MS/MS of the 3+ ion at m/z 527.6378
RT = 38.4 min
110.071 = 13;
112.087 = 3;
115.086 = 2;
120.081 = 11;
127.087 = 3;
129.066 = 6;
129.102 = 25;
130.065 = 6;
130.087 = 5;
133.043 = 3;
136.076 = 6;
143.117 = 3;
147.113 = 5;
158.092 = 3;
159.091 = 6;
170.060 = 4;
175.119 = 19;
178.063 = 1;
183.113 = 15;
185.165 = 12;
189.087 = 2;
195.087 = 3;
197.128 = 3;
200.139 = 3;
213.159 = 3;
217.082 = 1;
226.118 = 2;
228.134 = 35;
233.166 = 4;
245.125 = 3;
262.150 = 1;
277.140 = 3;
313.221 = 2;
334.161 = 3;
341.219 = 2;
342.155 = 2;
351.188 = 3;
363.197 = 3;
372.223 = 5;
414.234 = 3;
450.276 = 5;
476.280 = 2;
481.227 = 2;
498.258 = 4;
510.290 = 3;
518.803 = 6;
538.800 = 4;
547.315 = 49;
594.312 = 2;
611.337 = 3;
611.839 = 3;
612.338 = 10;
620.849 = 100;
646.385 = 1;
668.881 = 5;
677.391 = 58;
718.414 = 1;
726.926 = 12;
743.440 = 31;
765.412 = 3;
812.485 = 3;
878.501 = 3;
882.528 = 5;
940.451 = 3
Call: GAVIFGHRPVAITSR
Probability correct: 0.99
Mods: none
Monoisotopic mass: 1579.8947 Da
Precursor mass error: -2.0 ppm
Bond coverage: 12 of 14
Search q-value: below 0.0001
Order not fixed by the main ion series: G1-A2, F5-G6
Annotated peaks:
mz,ion
110.07,immonium H
112.09,immonium R-NH3
120.08,immonium F
129.07,b2
158.09,y1-NH3
175.12,y1
185.17,int. VI-CO
189.09,int. TS
195.09,int. GH
197.13,int. PV
200.14,a3
213.16,int. VI
228.13,b3
245.13,y2-NH3
262.15,y2
313.22,a4
341.22,b4
342.16,int. FGH
351.19,int. GHR
363.20,y3
372.22,y7++
450.28,y8++
476.28,y4
498.26,int. FGHR
510.29,y9-NH3++
518.80,y9++
538.80,y10-NH3++
547.32,y5
611.84,y11-H2O++
612.34,y11-NH3++
620.85,y11++
646.39,y6
668.88,y12-NH3++
677.39,y12++
718.41,y13-NH3++
726.93,y13++
743.44,y7

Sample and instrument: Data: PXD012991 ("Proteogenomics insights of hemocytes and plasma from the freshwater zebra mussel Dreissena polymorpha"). Organism(s): Dreissena polymorpha. The peptides come from proteins digested with trypsin. Note that the instrument was Q Exactive.